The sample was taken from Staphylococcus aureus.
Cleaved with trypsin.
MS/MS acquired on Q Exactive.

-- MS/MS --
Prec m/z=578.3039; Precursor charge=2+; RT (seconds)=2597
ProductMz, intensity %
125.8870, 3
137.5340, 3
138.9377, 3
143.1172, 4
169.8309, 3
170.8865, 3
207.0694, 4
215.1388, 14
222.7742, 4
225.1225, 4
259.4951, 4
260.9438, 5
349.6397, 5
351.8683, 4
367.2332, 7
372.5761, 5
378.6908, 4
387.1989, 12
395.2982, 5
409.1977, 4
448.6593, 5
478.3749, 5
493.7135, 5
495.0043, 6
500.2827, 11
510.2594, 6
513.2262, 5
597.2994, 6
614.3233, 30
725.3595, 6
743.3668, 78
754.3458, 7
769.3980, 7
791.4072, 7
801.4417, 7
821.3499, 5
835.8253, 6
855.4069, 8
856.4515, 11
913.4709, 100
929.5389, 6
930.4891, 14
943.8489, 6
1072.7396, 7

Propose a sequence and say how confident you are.
EIGIENLPDR (almost certain, 99%)

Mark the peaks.
a(2)	215.1388
b(2)-H2O	225.1225
y(3)	387.1989
y(4)	500.2827
y(5)-NH3	597.2994
y(5)	614.3233
y(6)-H2O	725.3595
y(6)	743.3668
b(7)	769.3980
y(7)	856.4515
y(8)	913.4709

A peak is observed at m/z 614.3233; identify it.
m/z 614.3233 is y(5): the last 5 residues (NLPDR), charge 1+.

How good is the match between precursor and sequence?
The calculated value is m/z 578.3039, and the resulting error is +0.1 ppm.

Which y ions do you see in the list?
y3, y4, y5, y6, y7 and y8.

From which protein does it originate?
Probable cell division protein WhiA (whiA, Q7A2U9), residues 250 to 259.